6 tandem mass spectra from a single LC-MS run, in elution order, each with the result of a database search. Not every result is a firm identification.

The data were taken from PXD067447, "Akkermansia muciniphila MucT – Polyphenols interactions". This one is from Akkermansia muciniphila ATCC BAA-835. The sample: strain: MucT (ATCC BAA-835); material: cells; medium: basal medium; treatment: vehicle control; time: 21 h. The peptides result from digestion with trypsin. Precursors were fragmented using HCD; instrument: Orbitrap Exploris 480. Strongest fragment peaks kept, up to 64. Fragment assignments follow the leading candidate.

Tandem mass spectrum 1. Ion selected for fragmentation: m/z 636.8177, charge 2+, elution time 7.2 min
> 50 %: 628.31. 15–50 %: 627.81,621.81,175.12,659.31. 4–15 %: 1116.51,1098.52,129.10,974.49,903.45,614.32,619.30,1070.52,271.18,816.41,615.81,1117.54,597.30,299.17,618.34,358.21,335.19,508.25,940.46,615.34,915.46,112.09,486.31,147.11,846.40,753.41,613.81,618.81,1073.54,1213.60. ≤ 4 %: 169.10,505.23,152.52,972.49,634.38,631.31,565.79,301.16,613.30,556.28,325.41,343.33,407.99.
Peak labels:
y1 +R	175.12
y6	614.32
y10	972.49
y12 +SG	1116.51
b3 +RSG	301.16
b7	659.31
b10 +PPS	940.46
b12 +SA	1098.52
y6-NH3	597.30
b11-H2O^2+	505.23
a7	631.31
a12	1070.52
prec-H2O^2+	627.81
prec-NH3^2+	628.31
imm R-NH3	112.09
Interpretation: RSGPSSSPPSSAR 0.90
Share of listed intensity explained: 56%; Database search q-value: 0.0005
Likely also present: AAGVASGSGEPNKK/2 at m/z 636.83, with y1 147.11, b4 299.17, y4 486.31, y9 903.45, y10 974.49

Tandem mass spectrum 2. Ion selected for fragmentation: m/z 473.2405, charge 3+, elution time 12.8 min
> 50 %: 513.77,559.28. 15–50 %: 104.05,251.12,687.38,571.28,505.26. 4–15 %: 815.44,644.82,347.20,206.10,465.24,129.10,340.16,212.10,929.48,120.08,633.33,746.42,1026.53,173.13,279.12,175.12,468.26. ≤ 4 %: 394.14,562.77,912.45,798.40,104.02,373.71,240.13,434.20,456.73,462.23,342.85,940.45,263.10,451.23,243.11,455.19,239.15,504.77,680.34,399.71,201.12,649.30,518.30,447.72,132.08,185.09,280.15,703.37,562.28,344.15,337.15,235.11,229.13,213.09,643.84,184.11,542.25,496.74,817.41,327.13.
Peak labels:
y7	703.37
y8 +N	817.41
y12^2+	643.84
y1-H2O	129.10
b10-H2O^2+	542.25
imm M	104.05
Interpretation: MNNIKNEAEGGLK 0.90
Share of listed intensity explained: 10%; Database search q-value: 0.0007
Likely also present: MFDPNQKPDTAR/3 at m/z 473.89, with y1 175.12, b2 279.12, y3 347.20, b3 394.14, y4 462.23, y5 559.28, y6 687.38, y7 815.44, y8 929.48, y9 1026.53

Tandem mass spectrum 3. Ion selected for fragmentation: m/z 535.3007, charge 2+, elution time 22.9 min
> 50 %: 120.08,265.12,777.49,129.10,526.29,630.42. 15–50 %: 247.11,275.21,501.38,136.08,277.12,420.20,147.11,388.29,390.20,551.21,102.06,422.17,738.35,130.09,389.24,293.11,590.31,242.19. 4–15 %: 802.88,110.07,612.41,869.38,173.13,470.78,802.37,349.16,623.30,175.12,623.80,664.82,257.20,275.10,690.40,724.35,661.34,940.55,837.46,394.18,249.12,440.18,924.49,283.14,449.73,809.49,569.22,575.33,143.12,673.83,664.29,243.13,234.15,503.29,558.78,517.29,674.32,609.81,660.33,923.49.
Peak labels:
y1 +K	147.11
y2 +K	275.21
y3 +I	388.29
y4 +I	501.38
y5 +E	630.42
y6 +F	777.49
y6^2+	389.24
y7 +Y	940.55
y7^2+	470.78
b2 +EY	293.11
b3 +F	440.18
b4 +E	569.22
b7 +IIK	923.49
y1-H2O	129.10
y1-NH3	130.09
y2-H2O	257.20
y5-H2O	612.41
b2-H2O	275.10
b3-H2O	422.17
b4-H2O	551.21
b5-H2O	664.29
a1	102.06
a2	265.12
prec-H2O^2+	526.29
int IK	242.19
int EI	243.13
int FE-CO	249.12
int FE	277.12
int FEI	390.20
int FEII	503.29
imm F	120.08
imm Y	136.08
Interpretation: EYFEIIKK 0.99
Share of listed intensity explained: 73%; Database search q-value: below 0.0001

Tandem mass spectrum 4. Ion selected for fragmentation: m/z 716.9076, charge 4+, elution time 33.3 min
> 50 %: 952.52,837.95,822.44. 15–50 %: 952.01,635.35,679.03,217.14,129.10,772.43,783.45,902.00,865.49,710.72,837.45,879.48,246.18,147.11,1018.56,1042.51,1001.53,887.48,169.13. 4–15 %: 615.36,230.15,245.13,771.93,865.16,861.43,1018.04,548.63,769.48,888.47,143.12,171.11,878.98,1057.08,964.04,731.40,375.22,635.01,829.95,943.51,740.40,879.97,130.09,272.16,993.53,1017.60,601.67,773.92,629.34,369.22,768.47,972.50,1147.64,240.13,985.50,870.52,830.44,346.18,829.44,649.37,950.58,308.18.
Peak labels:
y5	615.36
y5^2+	308.18
y7 +PA	783.45
y14^2+	773.92
y15^2+ +P	822.44
y15^3+	548.63
y16^2+ +L	878.98
y18^2+ +GI	964.04
y19^2+ +W	1057.08
b2 +GL	171.11
b3 +T	272.16
a2	143.12
y16^2+ isotope	879.48
Interpretation: GLTPAALKWGILPAGHRINDPAPVFPR 0.90
Share of listed intensity explained: 20%; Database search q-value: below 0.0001
Likely also present: KITIPDPNNIGPMTTWPPR/3 at m/z 716.71, with y3 369.22, y8 985.50, b9 993.53, y9 1042.51

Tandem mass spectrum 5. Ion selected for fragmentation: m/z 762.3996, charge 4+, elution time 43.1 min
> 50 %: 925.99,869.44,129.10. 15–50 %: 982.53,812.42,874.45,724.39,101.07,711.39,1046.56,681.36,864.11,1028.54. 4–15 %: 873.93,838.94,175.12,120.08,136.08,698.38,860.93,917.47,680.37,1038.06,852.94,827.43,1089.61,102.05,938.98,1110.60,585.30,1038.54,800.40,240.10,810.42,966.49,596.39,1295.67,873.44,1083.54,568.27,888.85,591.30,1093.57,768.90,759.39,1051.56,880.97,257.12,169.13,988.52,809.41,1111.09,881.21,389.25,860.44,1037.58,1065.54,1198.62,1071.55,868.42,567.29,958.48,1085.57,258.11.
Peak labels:
y1 +R	175.12
y11^2+	711.39
y12^2+ +D	768.90
y13^2+ +S	812.42
y14^2+ +N	869.44
y15^2+ +I	925.99
y16^2+ +I	982.53
y17^2+ +Q	1046.56
b5	585.30
b6 +I	698.38
b7 +E	827.43
b9 +QQ	1083.54
y14-H2O^2+	860.44
y14-NH3^2+	860.93
y15-NH3^2+	917.47
b5-H2O	567.29
b5-NH3	568.27
b6-H2O	680.37
b6-NH3	681.36
b7-H2O	809.41
b9-H2O	1065.54
a1	101.07
int EQ-H2O	240.10
int QQ	257.12
int EQ	258.11
imm E	102.05
imm F	120.08
Interpretation: QTIQNIEQQIINSDTEFTKIELERR 0.90
Share of listed intensity explained: 53%; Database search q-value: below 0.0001

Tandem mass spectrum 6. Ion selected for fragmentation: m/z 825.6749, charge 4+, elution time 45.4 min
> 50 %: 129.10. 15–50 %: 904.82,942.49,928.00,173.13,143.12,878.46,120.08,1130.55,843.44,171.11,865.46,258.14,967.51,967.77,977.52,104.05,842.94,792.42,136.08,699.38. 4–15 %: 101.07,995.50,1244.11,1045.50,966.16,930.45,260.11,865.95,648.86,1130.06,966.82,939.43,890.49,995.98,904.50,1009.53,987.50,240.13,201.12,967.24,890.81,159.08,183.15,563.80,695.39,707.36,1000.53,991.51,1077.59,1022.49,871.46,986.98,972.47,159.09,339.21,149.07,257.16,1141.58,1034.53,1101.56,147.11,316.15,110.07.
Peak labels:
y19^2+	1101.56
y20^2+ +G	1130.06
b2 +SA	159.08
b3 +V	258.14
b3-H2O	240.13
imm Q	101.07
imm H	110.07
imm F	120.08
imm Y	136.08
Interpretation: SAVFAPLQNLGLVIVDEEHDASYKQESSPR 0.60; alternatively anything else 0.40